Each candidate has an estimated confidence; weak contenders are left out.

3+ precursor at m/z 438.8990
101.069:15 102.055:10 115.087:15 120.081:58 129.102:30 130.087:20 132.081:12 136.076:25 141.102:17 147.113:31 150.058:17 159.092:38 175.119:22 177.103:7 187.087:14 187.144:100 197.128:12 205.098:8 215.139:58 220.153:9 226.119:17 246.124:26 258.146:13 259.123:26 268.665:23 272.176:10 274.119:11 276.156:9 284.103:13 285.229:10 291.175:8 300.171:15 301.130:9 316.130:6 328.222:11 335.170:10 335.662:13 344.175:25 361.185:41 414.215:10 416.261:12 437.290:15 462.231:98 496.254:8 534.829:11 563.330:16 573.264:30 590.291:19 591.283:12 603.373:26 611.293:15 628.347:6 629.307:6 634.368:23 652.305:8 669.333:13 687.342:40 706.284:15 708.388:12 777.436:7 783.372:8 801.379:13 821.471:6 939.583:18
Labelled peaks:
175.119  y1
361.185  y3
462.231  y4
590.291  y5
687.342  y6
344.175  y6²⁺
801.379  y7
215.139  b2
328.222  b3
628.347  b5
573.264  y5-NH3
669.333  y6-H2O
335.170  y6-H2O²⁺
335.662  y6-NH3²⁺
783.372  y7-H2O
197.128  b2-H2O
187.144  a2
226.119  int PQ
272.176  int IW-CO
300.171  int IW
301.130  int WN
414.215  int IWN
101.069  Imm-Q
102.055  Imm-E
159.092  Imm-W
Sequence: TLIWNPQTGER
Confidence in the match: confident, 99%
Elemental formula: C58H91N17O18; Monoisotopic mass: 1313.6728 Da; Mass error: +1.8 ppm; Bonds covered: 8 of 10; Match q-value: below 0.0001; Protein: Protein transport protein SEC31 (SMACR_06728, A0A8S8ZL78); Protein positions: 278-288; Protein's organism: Sordaria macrospora; Measured neutral mass: 1313.675 Da

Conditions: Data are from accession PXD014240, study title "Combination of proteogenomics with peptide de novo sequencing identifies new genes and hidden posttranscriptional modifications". Sample origin: Sordaria macrospora. Recorded for this sample: strain: R19027 (wild type); genotype: wild type; genome: PRJNA391581; material: mycelium; time: 7 days; medium: BMM liquid medium; method: trypsin digestion, pH 8. Proteolysis: trypsin.